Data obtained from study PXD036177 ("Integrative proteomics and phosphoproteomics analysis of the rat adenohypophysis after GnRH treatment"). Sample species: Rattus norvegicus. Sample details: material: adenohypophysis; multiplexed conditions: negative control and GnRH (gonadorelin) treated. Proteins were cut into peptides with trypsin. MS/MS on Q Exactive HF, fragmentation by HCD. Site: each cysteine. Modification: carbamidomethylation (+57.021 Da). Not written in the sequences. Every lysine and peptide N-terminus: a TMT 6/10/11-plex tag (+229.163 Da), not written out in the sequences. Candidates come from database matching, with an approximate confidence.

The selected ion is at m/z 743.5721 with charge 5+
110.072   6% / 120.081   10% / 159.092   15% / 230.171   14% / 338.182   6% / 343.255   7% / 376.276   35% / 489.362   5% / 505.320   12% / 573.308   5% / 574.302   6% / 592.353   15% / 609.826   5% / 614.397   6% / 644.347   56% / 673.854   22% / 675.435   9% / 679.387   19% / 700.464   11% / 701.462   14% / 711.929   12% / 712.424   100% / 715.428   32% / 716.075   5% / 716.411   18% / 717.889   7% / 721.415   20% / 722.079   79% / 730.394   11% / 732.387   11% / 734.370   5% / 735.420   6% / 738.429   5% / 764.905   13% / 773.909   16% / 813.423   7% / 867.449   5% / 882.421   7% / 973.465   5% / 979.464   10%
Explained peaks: 376.276: y(1) +K | 505.320: y(2) +E | 592.353: y(3) +S | 679.387: y(4) +S | 882.421: y(14) 2+ | 574.302: b(6) 2+ | 609.826: b(7) 2+ +A | 673.854: b(8) 2+ +Q | 730.394: b(9) 2+ +I | 773.909: b(10) 2+ +S | 979.464: b(22) 3+ | 764.905: b(10)-H2O 2+ | 110.072: imm. H | 120.081: imm. F | 159.092: imm. W | 230.171: whole tag
Call: NDKDSEAQISWFAPEDHGYGTEVSSEK
Reliability: 0.90
Chemical formula: C154[13C]12H248N37[15N]3O56 | Calculated mass: 3712.8101 Da | Precursor mass error: +3.8 ppm | Bond coverage: 11 of 26 | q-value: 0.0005